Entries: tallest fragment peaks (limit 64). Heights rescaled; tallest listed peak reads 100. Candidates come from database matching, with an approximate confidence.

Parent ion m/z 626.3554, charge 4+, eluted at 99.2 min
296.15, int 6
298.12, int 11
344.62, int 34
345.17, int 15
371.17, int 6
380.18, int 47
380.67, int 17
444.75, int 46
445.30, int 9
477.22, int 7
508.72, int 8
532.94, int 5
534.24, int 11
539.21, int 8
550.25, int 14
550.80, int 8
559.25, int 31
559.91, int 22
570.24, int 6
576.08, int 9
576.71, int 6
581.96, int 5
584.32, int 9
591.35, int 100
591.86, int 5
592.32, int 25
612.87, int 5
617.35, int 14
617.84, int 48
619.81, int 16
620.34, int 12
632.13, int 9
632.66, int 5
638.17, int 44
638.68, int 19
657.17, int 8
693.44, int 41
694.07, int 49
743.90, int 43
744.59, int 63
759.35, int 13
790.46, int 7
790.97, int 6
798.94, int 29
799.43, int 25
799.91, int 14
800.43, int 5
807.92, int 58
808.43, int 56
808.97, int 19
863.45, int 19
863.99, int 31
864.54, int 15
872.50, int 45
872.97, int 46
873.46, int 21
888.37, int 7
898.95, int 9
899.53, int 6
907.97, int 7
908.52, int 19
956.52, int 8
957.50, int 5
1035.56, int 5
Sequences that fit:
  (tmtpro)-ATGGPAEQTFATLIGLELRPR	very high
Formula: C105[13C]7H185N29[15N]2O33
Calculated mass: 2501.3927 Da
Explained intensity: 32%
Taxon: Streptomyces formicae
Neutral mass: 2501.392 Da
Fragment annotation: y10++ at 584.32; y11++ at 619.81; y12++ at 693.44; y13++ at 743.90; y14++ at 807.92; y14+++ at 539.21; y15++ at 872.97; y17++ at 956.52; y17+++ at 638.17; y18+++ at 657.17; b2 at 477.22; b3 at 534.24; b4 at 591.35; b6 at 759.35; b7 at 888.37

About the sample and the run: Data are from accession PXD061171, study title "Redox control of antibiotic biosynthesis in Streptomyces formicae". This one is from Streptomyces formicae. Conditions of this sample: material: whole-cell biomass; medium: SFM agar; time: 5 days growth. Proteolysis: trypsin. Tandem mass spectra were obtained on Orbitrap Eclipse by means of CID fragmentation. Low-resolution MS/MS; allow 0.5 m/z on fragment masses.